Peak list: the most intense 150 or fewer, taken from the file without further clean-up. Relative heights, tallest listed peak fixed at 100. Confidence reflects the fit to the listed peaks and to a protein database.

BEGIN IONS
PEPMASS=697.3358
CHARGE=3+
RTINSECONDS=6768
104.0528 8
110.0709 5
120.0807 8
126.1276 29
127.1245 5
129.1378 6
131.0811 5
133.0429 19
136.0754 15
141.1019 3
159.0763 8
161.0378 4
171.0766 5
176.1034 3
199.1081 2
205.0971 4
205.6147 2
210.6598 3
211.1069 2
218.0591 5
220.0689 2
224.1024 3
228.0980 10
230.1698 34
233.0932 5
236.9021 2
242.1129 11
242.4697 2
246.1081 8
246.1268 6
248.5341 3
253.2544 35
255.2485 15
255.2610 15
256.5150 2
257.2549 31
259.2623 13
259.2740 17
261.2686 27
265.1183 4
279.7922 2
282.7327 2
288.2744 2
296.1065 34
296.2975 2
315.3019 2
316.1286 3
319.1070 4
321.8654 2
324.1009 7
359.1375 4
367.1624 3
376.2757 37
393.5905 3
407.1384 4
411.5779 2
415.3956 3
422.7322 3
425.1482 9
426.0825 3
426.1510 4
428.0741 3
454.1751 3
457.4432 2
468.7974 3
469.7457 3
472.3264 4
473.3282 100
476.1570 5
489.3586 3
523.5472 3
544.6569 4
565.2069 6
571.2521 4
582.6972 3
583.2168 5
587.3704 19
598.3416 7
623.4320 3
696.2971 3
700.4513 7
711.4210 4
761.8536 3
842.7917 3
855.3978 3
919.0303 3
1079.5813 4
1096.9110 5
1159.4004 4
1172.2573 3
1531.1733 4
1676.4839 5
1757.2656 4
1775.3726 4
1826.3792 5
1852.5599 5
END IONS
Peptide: C[+57.0215]YTSAITGSMTGC[+57.0215]LNPK[+229.1629]
Estimated probability: 0.90
Molecular formula: C84[13C]4H145N22[15N]O29S3
Theoretical neutral mass: 2088.9845 Da
Precursor mass error: +0.5 ppm
Explained intensity: 48%
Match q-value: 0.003
Ion assignments:
mz,ion
376.2757,y1
473.3282,y2
587.3704,y3
700.4513,y4
324.1009,b2
425.1482,b3
583.2168,b5
407.1384,b3-H2O
565.2069,b5-H2O
133.0429,a1
296.1065,a2
228.0980,TGS-H2O internal
246.1081,TGS internal
319.1070,TGC[+57.0215] internal
104.0528,immonium M
136.0754,immonium Y
230.1698,whole tag
126.1276,reporter
127.1245,reporter
129.1378,reporter
426.1510,b3 iso1

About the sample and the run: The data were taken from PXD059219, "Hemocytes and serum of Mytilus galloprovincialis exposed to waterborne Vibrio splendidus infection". The material is from Mytilus galloprovincialis. Protease used: trypsin. Acquisition instrument: LTQ Orbitrap Elite.